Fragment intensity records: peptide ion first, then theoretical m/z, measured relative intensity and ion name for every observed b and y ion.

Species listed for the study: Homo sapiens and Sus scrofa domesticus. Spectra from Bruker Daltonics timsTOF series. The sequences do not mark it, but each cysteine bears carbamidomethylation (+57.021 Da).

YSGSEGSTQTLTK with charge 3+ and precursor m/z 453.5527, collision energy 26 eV
[248.160,71.4] [y2],[308.124,41.4] [b3]
[462.292,45.9] [y4],[554.778,45.1] [y11++]
[581.220,26.3] [b6],[590.351,45.9] [y5]
[691.398,100.0] [y6],[835.452,42.8] [y8]

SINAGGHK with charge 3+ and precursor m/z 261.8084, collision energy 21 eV
[284.172,100.0] [y2],[315.166,59.4] [b3]
[341.193,76.0] [y3],[398.215,51.0] [y4]
[469.252,96.9] [y5],[583.295,19.8] [y6]

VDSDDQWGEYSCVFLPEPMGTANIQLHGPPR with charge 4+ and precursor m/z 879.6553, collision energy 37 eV
[369.224,35.9] [y3],[532.189,35.9] [b5]
[563.305,47.7] [y5],[630.844,52.9] [y12++]
[660.247,37.1] [b6],[676.389,30.0] [y6]
[744.891,43.5] [y14++],[809.412,5.3] [y15++]
[846.326,42.4] [b7],[857.938,100.0] [y16++]
[903.348,32.3] [b8],[914.480,45.3] [y17++]
[988.015,44.1] [y18++],[1032.391,37.6] [b9]
[1037.549,12.4] [y19++],[1102.612,18.8] [y10]
[1195.454,30.0] [b10],[1260.681,12.4] [y12]
[1282.486,20.6] [b11]

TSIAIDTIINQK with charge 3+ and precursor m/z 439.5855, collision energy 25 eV
[275.171,45.5] [y2],[302.171,46.1] [b3]
[373.208,96.6] [b4],[389.214,53.4] [y3]
[502.298,100.0] [y4],[615.382,29.2] [y5]
[702.367,27.0] [b7],[716.430,18.0] [y6]
[815.451,25.9] [b8],[944.541,19.1] [y8]

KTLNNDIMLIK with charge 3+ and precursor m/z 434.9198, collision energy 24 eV
[373.281,71.4] [y3],[457.277,74.7] [b4]
[504.321,89.0] [y4],[571.320,46.1] [b5]
[617.405,50.5] [y5],[686.347,100.0] [b6]
[732.432,63.7] [y6],[799.431,12.1] [b7]

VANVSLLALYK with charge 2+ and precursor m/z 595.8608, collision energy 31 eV
[285.156,100.0] [b3],[310.176,25.6] [y2]
[384.224,43.6] [b4],[423.260,33.7] [y3]
[494.297,47.1] [y4],[607.381,30.2] [y5]
[720.465,85.4] [y6],[807.497,70.9] [y7]
[906.566,15.7] [y8],[1020.609,23.8] [y9]
[1091.646,46.5] [y10]